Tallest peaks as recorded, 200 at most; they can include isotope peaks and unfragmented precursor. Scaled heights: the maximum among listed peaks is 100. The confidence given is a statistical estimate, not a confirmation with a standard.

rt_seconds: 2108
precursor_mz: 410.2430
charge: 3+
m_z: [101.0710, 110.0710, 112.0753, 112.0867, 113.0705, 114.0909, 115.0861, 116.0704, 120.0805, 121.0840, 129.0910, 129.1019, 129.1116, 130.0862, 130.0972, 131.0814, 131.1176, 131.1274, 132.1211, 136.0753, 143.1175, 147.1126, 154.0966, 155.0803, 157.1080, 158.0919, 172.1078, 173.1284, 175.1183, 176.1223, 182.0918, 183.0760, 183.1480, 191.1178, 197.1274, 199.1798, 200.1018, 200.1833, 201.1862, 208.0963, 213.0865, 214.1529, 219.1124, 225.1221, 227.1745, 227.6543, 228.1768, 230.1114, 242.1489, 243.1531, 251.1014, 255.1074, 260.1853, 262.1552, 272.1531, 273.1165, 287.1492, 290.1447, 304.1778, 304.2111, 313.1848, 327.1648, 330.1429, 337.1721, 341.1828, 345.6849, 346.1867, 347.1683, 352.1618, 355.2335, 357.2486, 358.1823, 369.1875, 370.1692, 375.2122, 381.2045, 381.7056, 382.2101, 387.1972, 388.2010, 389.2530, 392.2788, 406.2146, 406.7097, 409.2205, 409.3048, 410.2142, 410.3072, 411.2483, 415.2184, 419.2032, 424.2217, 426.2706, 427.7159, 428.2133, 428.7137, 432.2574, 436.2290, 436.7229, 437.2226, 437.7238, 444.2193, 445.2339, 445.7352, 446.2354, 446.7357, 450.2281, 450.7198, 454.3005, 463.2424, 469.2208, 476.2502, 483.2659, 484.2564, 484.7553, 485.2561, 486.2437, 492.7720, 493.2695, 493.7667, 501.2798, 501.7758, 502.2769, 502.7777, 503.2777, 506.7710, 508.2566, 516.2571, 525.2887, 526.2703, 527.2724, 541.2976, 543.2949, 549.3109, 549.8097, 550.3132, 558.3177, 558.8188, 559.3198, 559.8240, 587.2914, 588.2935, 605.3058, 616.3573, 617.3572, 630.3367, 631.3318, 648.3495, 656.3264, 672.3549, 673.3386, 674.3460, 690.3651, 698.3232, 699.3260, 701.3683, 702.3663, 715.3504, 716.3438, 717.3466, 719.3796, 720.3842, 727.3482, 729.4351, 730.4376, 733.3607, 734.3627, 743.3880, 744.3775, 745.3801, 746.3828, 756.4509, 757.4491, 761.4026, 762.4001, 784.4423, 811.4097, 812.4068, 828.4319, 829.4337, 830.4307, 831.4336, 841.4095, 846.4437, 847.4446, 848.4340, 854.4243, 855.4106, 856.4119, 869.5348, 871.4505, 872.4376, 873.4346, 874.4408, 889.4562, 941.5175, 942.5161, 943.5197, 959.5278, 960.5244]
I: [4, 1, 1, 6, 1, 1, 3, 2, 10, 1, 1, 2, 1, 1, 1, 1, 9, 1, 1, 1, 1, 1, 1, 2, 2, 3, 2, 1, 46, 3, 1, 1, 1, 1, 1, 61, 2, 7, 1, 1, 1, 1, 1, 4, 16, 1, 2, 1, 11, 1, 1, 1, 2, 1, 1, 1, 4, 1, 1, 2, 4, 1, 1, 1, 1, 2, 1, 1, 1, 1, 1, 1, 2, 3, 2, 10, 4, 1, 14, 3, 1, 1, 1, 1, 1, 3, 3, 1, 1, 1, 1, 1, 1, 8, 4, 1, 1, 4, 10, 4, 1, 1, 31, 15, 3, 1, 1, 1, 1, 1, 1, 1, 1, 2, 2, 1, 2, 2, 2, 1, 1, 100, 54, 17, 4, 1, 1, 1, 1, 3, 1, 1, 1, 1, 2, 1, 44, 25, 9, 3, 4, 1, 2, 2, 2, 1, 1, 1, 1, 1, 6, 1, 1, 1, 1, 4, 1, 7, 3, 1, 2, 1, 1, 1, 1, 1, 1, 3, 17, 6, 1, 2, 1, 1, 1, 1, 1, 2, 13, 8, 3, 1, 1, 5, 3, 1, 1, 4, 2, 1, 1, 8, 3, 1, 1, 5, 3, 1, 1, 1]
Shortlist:
* LLIQAFRPDR, 99%
Modified residues: none | Elemental formula: C56H93N17O14 | Monoisotopic mass: 1227.7088 Da | Protein: Cytoplasmic dynein 1 heavy chain 1 (DYNC1H1, Q14204) | Residues: 3991-4000 | Residues whose order the peaks leave open: none
Peak assignments: 101.0710 Imm-Q, 112.0867 Imm-R-NH3, 120.0805 Imm-F, 121.0840 Imm-F M+1, 129.1116 Imm-R, 157.1080 y1-H2O, 158.0919 y1-NH3, 172.1078 internal QA-CO, 175.1183 y1, 176.1223 y1 M+1, 191.1178 internal AF-CO, 199.1798 a2, 200.1018 internal QA, 200.1833 a2 M+1, 201.1862 a2 M+2, 213.0865 internal PD, 214.1529 internal IQ-CO, 219.1124 internal AF, 227.1745 b2, 228.1768 b2 M+1, 242.1489 internal IQ, 243.1531 internal IQ M+1, 272.1531 y4++, 273.1165 y2-NH3, 290.1447 y2, 304.1778 internal FR, 313.1848 internal IQA, 337.1721 y5-NH3++, 345.6849 y5++, 346.1867 y5++ M+1, 347.1683 internal QAF, 355.2335 internal LIQ, 369.1875 y3-H2O, 370.1692 y3-NH3, 375.2122 internal AFR, 381.2045 y6++, 381.7056 y6++ M+1, 382.2101 y6++ M+2, 387.1972 y3, 388.2010 y3 M+1, 426.2706 internal LIQA, 436.2290 y7-H2O++, 436.7229 y7-NH3++, 437.2226 y7-NH3++ M+1, 437.7238 y7-NH3++ M+2, 445.2339 y7++, 445.7352 y7++ M+1, 446.2354 y7++ M+2, 446.7357 y7++ M+3, 492.7720 y8-H2O++, 493.2695 y8-H2O++ M+1, 493.7667 y8-H2O++ M+2, 501.7758 y8++, 502.2769 y8++ M+1, 502.7777 y8++ M+2, 503.2777 y8++ M+3, 516.2571 internal FRPD, 525.2887 y4-H2O, 526.2703 y4-NH3, 527.2724 y4-NH3 M+1, 543.2949 y4, 549.3109 y9-H2O++, 549.8097 y9-NH3++, 550.3132 y9-NH3++ M+1, 558.3177 y9++, 558.8188 y9++ M+1, 559.3198 y9++ M+2, 559.8240 y9++ M+3, 672.3549 y5-H2O, 673.3386 y5-NH3, 674.3460 y5-NH3 M+1, 690.3651 y5, 743.3880 y6-H2O, 744.3775 y6-NH3, 745.3801 y6-NH3 M+1, 746.3828 y6-NH3 M+2, 761.4026 y6, 762.4001 y6 M+1, 871.4505 y7-H2O, 872.4376 y7-NH3, 873.4346 y7-NH3 M+1, 874.4408 y7-NH3 M+2, 889.4562 y7

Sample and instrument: Species: Homo sapiens. Fragmented using HCD.